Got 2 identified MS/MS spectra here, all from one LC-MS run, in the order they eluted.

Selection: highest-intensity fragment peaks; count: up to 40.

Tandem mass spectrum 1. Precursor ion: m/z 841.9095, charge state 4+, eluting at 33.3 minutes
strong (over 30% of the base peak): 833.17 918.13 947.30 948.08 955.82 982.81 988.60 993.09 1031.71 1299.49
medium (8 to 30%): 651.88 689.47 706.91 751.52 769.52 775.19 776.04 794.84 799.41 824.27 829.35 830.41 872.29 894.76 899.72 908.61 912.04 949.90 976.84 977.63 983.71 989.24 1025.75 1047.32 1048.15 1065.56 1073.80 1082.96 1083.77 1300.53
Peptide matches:
  GNTEVIHTGTLQRLASHHIGEC(+57.02)C(+57.02)FQEIEK [0.90]
PTMs: carbamidomethylation on C22 and carbamidomethylation on C23
Molecular formula: C142H226N44O47S2
Theoretical neutral mass: 3363.6088 Da
Precursor error: +0.0 ppm
Matched intensity: 46%
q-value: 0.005
Order not shown by the fragments: G1-T3, T8-H17, G20-E26, I27-E28
Marked peaks: y10 at 1299.49, y11++ at 706.91, y22+++ at 872.29, y23+++ at 918.13, y24+++ at 955.82, y25+++ at 988.60, y26+++ at 1031.71, b17++ at 908.61, b18+++ at 651.88, b26+++ at 993.09, b28+++ at 1073.80, b7 or b21+++ at 751.52, y10 isotope at 1300.53

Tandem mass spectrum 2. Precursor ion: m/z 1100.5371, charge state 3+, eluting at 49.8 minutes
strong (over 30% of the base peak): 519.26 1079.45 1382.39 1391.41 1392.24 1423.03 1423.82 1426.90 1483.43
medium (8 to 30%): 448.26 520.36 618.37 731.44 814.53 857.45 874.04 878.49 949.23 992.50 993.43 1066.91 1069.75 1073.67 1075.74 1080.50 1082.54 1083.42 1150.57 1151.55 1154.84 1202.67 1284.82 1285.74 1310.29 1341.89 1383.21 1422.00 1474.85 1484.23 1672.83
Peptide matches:
  LALENMTKATELEDIYQDAASNM(+15.99)LVAIC(+57.02)R [0.90]
PTMs: oxidation on M23 and carbamidomethylation on C28
Molecular formula: C139H231N37O49S3
Theoretical neutral mass: 3298.5884 Da
Precursor error: +0.3 ppm
Matched intensity: 63%
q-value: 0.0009
Order not shown by the fragments: L1-T10, E11-I15, Y16-A19, C28-R29
Marked peaks: y3 at 448.26, y4 at 519.26, y5 at 618.37, y6 at 731.44, y7 at 878.49, y8 at 992.50, y9 at 1079.45, y10 at 1150.57, y14++ at 814.53, b10 at 1073.67, b15 at 1672.83, b19++ at 1075.74, b21++ at 1154.84, b24++ at 1341.89, b25++ at 1391.41, b26++ at 1426.90, b27++ at 1483.43, b25-H2O++ at 1382.39, b11 or b22-H2O++ at 1202.67, y4 isotope at 520.36, y8 isotope at 993.43, y9 isotope at 1080.50, y10 isotope at 1151.55

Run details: Recorded for this sample: run type: standard; material: synthetic tryptic peptide pool. Fragment spectra were generated by CID and measured on Orbitrap Fusion ETD. The fragment scans are low resolution (about ±0.5 m/z). Origin: chemical peptide synthesis.